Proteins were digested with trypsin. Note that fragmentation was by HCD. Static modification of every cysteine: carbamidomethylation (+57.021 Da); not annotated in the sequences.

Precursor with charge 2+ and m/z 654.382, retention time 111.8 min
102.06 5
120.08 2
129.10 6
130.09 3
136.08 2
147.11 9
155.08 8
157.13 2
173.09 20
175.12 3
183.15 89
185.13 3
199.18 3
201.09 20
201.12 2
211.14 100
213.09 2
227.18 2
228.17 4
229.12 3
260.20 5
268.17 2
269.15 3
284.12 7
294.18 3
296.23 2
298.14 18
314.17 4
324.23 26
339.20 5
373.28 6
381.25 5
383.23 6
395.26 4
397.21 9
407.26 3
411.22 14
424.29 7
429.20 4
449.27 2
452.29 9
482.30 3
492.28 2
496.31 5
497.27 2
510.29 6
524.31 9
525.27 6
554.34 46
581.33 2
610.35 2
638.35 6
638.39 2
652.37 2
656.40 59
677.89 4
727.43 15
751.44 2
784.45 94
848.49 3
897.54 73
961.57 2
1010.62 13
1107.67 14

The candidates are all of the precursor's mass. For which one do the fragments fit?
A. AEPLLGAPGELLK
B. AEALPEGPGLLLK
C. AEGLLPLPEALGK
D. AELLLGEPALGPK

(A)
b and y ions matched in the spectrum: 17 for A, 6 for B, 6 for C and 5 for D.

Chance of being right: 99%
Fragment ions: 147.11: y(1); 260.20: y(2); 373.28: y(3); 656.40: y(6); 727.43: y(7); 784.45: y(8); 897.54: y(9); 449.27: y(9)++; 1010.62: y(10); 1107.67: y(11); 554.34: y(11)++; 201.09: b(2); 298.14: b(3); 411.22: b(4); 524.31: b(5); 581.33: b(6); 652.37: b(7); 129.10: y(1)-H2O; 130.09: y(1)-NH3; 638.39: y(6)-H2O; 610.35: y(12)-NH3++; 173.09: a(2); 383.23: a(4); 496.31: a(5); 155.08: PG internal; 183.15: PL-CO internal; 199.18: LL-CO internal; 211.14: PL internal; 227.18: LL internal; 284.12: PGE internal; 324.23: PLL internal; 339.20: LGAP internal; 381.25: PLLG internal; 397.21: PGEL internal; 452.29: PLLGA internal; 510.29: PGELL internal; 102.06: immonium E